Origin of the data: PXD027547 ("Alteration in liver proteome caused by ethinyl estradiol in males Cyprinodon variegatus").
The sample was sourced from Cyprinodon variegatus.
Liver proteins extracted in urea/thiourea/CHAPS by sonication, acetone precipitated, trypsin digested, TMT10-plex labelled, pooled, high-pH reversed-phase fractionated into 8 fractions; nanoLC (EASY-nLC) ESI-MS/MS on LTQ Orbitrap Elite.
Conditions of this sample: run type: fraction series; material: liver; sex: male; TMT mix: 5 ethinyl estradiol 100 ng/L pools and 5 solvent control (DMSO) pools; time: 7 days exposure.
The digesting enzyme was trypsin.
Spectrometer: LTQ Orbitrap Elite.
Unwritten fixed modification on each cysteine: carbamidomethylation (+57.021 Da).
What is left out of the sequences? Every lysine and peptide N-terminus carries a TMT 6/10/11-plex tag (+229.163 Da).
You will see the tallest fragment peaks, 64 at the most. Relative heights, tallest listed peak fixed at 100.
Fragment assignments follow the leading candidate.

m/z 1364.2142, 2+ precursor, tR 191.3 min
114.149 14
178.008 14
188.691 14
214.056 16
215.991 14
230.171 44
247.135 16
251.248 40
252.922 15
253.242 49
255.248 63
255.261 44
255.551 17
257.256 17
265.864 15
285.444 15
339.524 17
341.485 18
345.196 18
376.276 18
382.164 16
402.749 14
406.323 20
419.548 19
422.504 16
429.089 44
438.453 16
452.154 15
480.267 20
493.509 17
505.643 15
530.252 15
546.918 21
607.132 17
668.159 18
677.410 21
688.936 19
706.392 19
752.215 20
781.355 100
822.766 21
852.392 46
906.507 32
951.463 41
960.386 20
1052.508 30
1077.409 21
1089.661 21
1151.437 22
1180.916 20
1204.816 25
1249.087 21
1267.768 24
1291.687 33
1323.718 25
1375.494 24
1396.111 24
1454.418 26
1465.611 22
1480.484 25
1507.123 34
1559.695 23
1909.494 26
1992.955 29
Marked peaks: 376.28 [y_1 +K]; 706.39 [y_5]; 906.51 [y_7 +LS]; 345.20 [b_1 +D]; 781.36 [b_5]; 852.39 [b_6 +A]; 951.46 [b_7 +V]; 1052.51 [b_8 +T]; 480.27 [a_2]; 230.17 [tag ion]
Putative IDs:
1. DYTGDAVTPQNFLAVLSGDASK, probability 90%
Mods: only the fixed ones
Formula: C115[13C]8H193N27[15N]2O40
Monoisotopic mass: 2726.4169 Da
Precursor mass error: -1.1 ppm
Intensity explained: 23%
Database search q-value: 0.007
Stretches of unproven order: Y2-D5, P9-V15, L16-S17, G18-S21